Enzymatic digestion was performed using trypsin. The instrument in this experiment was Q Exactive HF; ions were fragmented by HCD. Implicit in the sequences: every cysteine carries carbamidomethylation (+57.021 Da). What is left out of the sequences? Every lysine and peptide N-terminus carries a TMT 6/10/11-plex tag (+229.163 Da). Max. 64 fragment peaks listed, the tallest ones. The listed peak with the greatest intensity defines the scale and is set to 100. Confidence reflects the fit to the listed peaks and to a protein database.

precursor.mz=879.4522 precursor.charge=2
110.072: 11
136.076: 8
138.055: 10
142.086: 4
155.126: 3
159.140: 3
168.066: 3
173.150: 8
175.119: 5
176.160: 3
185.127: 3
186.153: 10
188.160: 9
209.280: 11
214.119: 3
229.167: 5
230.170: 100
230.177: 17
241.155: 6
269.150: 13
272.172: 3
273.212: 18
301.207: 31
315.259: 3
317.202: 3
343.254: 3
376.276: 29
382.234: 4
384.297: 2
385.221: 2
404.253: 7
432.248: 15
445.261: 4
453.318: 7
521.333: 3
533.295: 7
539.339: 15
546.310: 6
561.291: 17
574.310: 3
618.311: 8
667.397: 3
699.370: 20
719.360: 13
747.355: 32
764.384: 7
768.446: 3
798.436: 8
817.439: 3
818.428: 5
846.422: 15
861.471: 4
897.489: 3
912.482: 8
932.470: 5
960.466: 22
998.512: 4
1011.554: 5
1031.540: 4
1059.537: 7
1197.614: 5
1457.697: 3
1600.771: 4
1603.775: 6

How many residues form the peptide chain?
11 residues long.

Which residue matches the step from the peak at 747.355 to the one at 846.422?
The spacing comes out at 99.067. That corresponds to valine (V), residue mass 99.068.

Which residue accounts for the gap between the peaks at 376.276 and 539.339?
A residue mass of 163.063, that of tyrosine (Y), matches the observed gap of 163.063.

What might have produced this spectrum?
AMEGEVNVCYK, very strong, 99%

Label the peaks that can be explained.
ion	m/z
tag ion	230.17
b5	747.36
b1	301.21
y1	376.28
b7	960.47
y3	699.37
a1	273.21
b3	561.29
b2	432.25
b6	846.42
y2	539.34
a5	719.36
b4	618.31
immonium Y	136.08
y4	798.44
y5	912.48
b8	1059.54
a2	404.25
a3	533.30
y8	1197.61
a7	932.47
y6	1011.55
a6	818.43
a8	1031.54
int(VN)	214.12
y2-18	521.33
y10	1457.70

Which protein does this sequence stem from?
THO complex subunit 5 (THOC5, Q13769), residues 600 to 610.

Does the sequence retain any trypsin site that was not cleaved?
It has none.

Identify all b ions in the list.
b1, b2, b3, b4, b5, b6, b7 and b8.